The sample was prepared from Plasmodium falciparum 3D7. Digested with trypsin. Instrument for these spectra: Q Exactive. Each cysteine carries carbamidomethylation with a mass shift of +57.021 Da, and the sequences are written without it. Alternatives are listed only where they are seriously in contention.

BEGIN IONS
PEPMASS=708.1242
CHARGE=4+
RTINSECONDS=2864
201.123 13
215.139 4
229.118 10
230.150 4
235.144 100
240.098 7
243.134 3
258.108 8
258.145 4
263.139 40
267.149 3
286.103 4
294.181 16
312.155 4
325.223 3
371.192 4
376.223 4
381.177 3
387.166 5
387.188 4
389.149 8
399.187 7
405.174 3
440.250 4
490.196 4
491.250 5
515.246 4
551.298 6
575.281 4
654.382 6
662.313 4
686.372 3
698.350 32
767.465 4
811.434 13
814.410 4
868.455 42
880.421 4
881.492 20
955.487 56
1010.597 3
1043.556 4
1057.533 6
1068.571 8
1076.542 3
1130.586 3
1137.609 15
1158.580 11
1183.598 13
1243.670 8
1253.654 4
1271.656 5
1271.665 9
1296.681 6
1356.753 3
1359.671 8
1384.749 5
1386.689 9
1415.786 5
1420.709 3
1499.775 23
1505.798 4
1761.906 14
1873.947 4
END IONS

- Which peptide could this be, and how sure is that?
  YVLDCTKPVKDTILDISGLEQFFK, high, 99%

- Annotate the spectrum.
  201.123: int IS; 215.139: int TI; 229.118: int LD; 230.150: int TK; 235.144: a2+; 240.098: int EQ-H2O; 243.134: int LE; 258.108: int EQ; 258.145: int ISG; 263.139: b2+; 294.181: y2+; 325.223: int KPV; 371.192: int LEQ; 376.223: b3+; 387.166: int EQF-H2O; 387.188: int SGLE; 389.149: int LDC; 405.174: int EQF; 440.250: int PVKD; 490.196: int LDCT; 491.250: b4+; 551.298: y4-H2O+; 654.382: int PVKDTI; 698.350: y5+; 811.434: y6+; 868.455: y7+; 880.421: b7+; 955.487: y8+; 1068.571: y9+; 1076.542: b9+; 1183.598: y10+; 1296.681: y11+; 1420.709: b12+; 1761.906: b15+

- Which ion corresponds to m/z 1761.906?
  mz=1761.906; ion=b15+; description=the first 15 residues (YVLDCTKPVKDTILD), charge 1+

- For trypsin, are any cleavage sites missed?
  No cut occurred after K10, so the count is 1.

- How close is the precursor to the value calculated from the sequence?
  Calculated m/z: 708.1240; error: +0.2 ppm.

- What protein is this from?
  Large ribosomal subunit protein eL22 (PF3D7_0821700, Q8IB51), residues 42 to 65.